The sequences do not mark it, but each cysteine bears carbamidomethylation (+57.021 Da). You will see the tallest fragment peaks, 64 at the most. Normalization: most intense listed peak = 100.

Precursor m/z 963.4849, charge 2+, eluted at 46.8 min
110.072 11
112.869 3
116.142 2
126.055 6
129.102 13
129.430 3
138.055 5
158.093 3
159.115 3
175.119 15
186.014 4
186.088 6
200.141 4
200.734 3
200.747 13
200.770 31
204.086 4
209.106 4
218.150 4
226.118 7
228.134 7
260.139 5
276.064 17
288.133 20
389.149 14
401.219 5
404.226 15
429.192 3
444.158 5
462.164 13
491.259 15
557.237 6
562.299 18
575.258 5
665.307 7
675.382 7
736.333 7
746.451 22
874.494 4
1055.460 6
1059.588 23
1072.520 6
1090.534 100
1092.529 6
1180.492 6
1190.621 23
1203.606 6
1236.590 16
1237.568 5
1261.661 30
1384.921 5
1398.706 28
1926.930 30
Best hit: ANVGDAHAMGQQPITFLR
Probability: 90%
PTMs: none
Formula: C83H132N26O25S
Calculated monoisotopic mass: 1924.9578 Da
Mass error: -1.3 ppm
Explained intensity: 30%
Bonds covered: 8 of 17
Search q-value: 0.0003
Source protein: alanine transaminase (409196, A0A7M7GL01)
Taxon: Apis mellifera
Precursor neutral mass: 1924.955 Da
Annotation: 110.072 = immonium H, 158.093 = a2, 175.119 = y1, 186.088 = b2, 665.307 = b7, 736.333 = b8, 746.451 = y6, 874.494 = y7, 1059.588 = y9, 1180.492 = b12, 1190.621 = y10, 1261.661 = y11, 1398.706 = y12

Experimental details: Sample: Apis mellifera. For digestion, trypsin was used. Which instrument? Q Exactive.